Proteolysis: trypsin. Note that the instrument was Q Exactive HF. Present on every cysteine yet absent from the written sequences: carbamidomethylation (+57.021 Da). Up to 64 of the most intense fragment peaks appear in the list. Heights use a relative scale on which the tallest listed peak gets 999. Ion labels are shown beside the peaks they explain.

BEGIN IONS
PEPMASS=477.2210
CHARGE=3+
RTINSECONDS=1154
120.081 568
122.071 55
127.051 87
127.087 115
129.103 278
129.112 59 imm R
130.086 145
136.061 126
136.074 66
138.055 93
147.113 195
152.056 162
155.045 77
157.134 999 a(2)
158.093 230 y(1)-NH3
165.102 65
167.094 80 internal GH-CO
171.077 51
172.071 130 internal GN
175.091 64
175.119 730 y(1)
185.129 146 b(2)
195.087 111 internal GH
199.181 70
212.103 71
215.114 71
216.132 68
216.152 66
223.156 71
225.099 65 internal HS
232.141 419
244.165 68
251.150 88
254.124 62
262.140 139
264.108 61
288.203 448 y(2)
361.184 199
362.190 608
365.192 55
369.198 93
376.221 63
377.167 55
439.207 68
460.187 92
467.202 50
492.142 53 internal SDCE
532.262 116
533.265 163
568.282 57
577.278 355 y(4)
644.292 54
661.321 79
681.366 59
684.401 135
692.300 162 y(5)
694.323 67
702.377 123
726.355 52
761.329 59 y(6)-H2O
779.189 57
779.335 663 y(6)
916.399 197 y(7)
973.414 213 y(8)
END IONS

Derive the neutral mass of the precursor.
1428.641 Da; that is (m/z − 1.00728) times 3.

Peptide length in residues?
The peptide is 13 residues long.

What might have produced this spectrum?
1. ALGNTGHSDCEIR [near certain, 99%]

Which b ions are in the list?
b2.

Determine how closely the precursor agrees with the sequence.
The calculated m/z equals 477.2211; accordingly, the error equals -0.3 ppm.

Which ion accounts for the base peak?
At m/z 157.134: a(2), corresponding to the first 2 residues (AL), charge 1+, minus CO.

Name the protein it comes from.
Acetyltransferase (PMI3461, B4F2M8, Proteus mirabilis), residues 152 to 164.